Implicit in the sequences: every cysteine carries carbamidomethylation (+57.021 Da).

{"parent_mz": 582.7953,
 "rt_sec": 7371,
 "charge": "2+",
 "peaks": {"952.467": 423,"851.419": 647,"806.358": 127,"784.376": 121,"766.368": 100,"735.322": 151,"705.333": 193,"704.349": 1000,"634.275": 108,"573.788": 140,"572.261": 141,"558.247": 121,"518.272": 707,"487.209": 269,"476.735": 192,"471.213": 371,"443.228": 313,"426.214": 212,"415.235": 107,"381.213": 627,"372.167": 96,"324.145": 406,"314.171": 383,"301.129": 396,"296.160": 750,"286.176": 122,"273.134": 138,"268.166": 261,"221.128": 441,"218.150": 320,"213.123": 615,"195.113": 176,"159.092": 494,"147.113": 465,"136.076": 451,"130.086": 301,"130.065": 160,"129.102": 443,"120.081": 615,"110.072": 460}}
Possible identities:
1. (fo)-LATFWHYAK (0.90)
PTMs: formylation on the N-terminus; Molecular formula: C58H77N13O13; Calculated monoisotopic mass: 1163.5764 Da; Precursor error: -0.3 ppm; Matched intensity: 89%; Backbone bonds with an ion: 7 of 8; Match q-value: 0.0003; From protein: ATP synthase F(0) complex subunit g, mitochondrial (Atp5mg, Q9CPQ8); Residues the ladder does not order: L1-A2
Fragment matches: 110.07 immonium H | 120.08 immonium F | 129.10 y1-H2O | 130.09 y1-NH3 | 136.08 immonium Y | 147.11 y1 | 159.09 immonium W | 195.11 b2-H2O | 213.12 b2 | 218.15 y2 | 273.13 HY-CO internal | 286.18 a3 | 296.16 b3-H2O | 301.13 HY internal | 314.17 b3 | 324.15 WH internal | 372.17 HYA internal | 381.21 y3 | 426.21 y6 2+ | 443.23 b4-H2O | 471.21 FWH internal | 476.74 y7 2+ | 487.21 WHY internal | 518.27 y4 | 558.25 WHYA internal | 572.26 TFWH internal | 573.79 precursor-H2O 2+ | 634.28 FWHY internal | 704.35 y5 | 766.37 b6-H2O | 784.38 b6 | 851.42 y6 | 952.47 y7

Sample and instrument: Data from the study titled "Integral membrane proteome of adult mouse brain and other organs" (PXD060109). Sample from Mus musculus. Sample details: genotype: wild type; material: heart; extract: integral membrane fraction (carbonate-extracted); time: adult. Protein digestion was performed with trypsin.